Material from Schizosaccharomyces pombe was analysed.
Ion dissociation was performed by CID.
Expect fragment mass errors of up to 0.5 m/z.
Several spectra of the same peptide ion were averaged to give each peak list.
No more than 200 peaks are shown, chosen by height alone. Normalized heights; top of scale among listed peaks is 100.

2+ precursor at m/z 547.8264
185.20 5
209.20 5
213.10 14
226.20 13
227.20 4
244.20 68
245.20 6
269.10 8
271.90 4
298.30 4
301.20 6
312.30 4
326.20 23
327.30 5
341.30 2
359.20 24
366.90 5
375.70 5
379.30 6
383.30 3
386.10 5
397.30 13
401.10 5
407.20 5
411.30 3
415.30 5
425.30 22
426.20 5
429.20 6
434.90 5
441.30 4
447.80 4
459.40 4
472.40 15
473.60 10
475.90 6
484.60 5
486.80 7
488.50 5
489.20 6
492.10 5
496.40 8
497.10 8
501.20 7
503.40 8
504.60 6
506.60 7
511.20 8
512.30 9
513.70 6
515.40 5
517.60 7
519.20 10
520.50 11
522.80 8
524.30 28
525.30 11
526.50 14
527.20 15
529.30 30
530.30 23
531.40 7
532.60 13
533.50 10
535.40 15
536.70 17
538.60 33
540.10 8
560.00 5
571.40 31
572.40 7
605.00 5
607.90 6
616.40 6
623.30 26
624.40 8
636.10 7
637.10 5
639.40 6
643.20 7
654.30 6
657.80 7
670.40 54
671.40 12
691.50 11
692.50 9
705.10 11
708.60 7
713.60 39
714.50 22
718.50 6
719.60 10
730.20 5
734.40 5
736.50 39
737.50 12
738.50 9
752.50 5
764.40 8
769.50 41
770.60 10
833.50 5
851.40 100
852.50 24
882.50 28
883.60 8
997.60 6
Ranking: {"PDIVVVLDPK": "99%"}
Modifications: none
Monoisotopic mass: 1093.6383 Da
Matched intensity: 54%
Protein match: Small ribosomal subunit protein uS3 (rps3, O60128)
Position in protein: 204-213
Organism: Schizosaccharomyces pombe
Peak labels: y2 = 244.20, y3 = 359.20, y4 = 472.40, y5 = 571.40, y6 = 670.40, y7 = 769.50, y8 = 882.50, y9 = 997.60, b2 = 213.10, b3 = 326.20, b4 = 425.30, b5 = 524.30, b6 = 623.30, b7 = 736.50, b8 = 851.40, y2-H2O = 226.20, y7-NH3 = 752.50, b4-H2O = 407.20, b7-H2O = 718.50, b8-H2O = 833.50, a2 = 185.20, a4 = 397.30, parent-H2O++ = 538.60, b4 iso1 = 426.20, b5 iso1 = 525.30, y5 iso1 = 572.40, b6 iso1 = 624.40, y6 iso1 = 671.40, b7 iso1 = 737.50, y7 iso1 = 770.60, b8 iso1 = 852.50, y8 iso1 = 883.60